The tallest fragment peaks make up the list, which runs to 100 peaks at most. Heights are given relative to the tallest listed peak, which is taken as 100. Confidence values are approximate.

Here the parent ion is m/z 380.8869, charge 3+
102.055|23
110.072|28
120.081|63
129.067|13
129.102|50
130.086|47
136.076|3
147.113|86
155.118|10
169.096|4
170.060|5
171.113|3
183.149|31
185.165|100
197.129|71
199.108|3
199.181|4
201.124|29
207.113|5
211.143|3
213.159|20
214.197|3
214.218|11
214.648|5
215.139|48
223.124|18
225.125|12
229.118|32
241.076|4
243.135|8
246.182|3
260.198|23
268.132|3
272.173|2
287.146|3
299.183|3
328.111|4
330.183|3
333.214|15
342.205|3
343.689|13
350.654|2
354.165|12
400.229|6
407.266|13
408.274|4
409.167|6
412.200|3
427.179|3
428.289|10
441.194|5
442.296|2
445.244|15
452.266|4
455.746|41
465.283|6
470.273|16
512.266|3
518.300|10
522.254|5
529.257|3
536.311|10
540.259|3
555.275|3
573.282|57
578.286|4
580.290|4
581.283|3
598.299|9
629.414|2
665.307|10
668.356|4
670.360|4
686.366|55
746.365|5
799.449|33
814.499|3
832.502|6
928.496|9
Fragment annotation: 147.113 = y1 +K, 246.182 = y2 +V, 333.214 = y3 +S, 470.273 = y4 +H, 573.282 = y5 +C, 287.146 = y5^2, 686.366 = y6 +L, 343.689 = y6^2, 799.449 = y7 +L, 400.229 = y7^2, 928.496 = y8 +E, 213.159 = b2 +LV, 342.205 = b3 +E, 129.102 = y1-H2O, 130.086 = y1-NH3, 452.266 = y4-H2O, 555.275 = y5-H2O, 668.356 = y6-H2O, 455.746 = y8-H2O^2, 185.165 = a2, 201.124 = internal VE-CO, 215.139 = internal EL-CO, 225.125 = internal EL-H2O, 229.118 = internal VE, 241.076 = internal CH, 243.135 = internal EL, 328.111 = internal CHS, 330.183 = internal LLC, 427.179 = internal CHSV, 441.194 = internal LCHS, 102.055 = Imm-E, 110.072 = Imm-H
Peptide candidates:
- LVELLCHSVK: 99%
Modified residues: none
Formula: C51H89N13O14S
Theoretical neutral mass: 1139.6373 Da
Precursor error: +1.4 ppm
Bonds covered: 8 of 9
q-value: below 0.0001
Protein: Podocalyxin (Podxl, Q9R0M4)
Position in protein: 321-330
Species: Mus musculus

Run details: The biological source of the sample is Mus musculus. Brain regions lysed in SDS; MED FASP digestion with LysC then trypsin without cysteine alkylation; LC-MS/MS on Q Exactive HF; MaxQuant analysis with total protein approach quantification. Recorded for this sample: strain: C57BL/10J; extract: SDS lysate, MED FASP LysC and trypsin digest. Proteins were subjected to digestion with trypsin. MS instrument: Q Exactive HF | fragmentation: HCD.